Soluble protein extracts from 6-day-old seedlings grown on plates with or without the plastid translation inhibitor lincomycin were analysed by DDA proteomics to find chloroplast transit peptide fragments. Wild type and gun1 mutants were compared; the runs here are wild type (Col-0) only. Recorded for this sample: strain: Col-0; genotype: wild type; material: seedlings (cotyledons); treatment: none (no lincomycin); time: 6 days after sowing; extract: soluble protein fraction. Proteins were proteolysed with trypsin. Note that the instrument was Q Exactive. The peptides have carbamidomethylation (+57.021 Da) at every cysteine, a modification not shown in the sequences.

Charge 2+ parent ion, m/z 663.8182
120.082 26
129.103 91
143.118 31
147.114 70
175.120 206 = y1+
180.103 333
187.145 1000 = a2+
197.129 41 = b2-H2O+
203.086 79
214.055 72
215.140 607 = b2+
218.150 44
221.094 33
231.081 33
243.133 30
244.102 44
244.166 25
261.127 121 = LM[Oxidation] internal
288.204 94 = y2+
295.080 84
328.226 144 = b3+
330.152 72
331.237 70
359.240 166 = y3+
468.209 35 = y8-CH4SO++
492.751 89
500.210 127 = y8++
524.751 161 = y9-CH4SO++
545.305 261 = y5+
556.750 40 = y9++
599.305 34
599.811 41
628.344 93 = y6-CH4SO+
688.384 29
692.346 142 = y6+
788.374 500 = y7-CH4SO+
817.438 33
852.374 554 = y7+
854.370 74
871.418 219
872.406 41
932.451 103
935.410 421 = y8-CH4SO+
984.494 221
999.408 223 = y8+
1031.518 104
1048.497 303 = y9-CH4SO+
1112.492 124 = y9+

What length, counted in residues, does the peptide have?
Peptide length = 11 residues.

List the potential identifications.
{"TLLM[Oxidation]CM[Oxidation]GEALR": "very high, 99%"}

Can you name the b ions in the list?
b2 and b3.

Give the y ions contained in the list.
y1, y2, y3, y5, y6, y7, y8 and y9.

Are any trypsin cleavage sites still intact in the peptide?
Missed cleavages: none.

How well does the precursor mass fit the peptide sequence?
Error +5.8 ppm vs. calculated m/z 663.8144.